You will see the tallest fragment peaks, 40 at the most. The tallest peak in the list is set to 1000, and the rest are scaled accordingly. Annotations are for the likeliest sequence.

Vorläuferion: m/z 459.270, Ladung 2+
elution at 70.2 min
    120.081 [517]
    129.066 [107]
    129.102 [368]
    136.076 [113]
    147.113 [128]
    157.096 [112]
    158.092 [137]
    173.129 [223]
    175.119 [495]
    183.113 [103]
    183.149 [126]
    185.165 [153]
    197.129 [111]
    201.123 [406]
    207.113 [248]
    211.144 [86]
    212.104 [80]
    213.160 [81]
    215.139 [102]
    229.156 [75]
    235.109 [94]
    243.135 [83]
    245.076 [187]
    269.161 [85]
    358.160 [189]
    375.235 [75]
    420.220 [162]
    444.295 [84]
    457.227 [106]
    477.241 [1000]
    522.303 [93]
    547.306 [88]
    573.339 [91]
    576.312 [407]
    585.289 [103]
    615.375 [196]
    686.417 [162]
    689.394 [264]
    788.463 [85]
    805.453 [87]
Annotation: -
Ranking: unidentified
Neutral mass: 916.525 Da

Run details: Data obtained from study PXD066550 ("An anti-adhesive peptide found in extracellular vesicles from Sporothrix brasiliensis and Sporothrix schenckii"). Organism: Sporothrix sp. EVs lyophilized, bead-lysed in 8 M urea, reduced (DTT), alkylated (iodoacetamide), trypsin-digested, stage-tip desalted; nanoLC C18 90-min gradient on Orbitrap Exploris 480, DDA with HCD. Proteins were digested with trypsin. Tandem mass spectra were obtained on Orbitrap Exploris 480 by means of HCD fragmentation.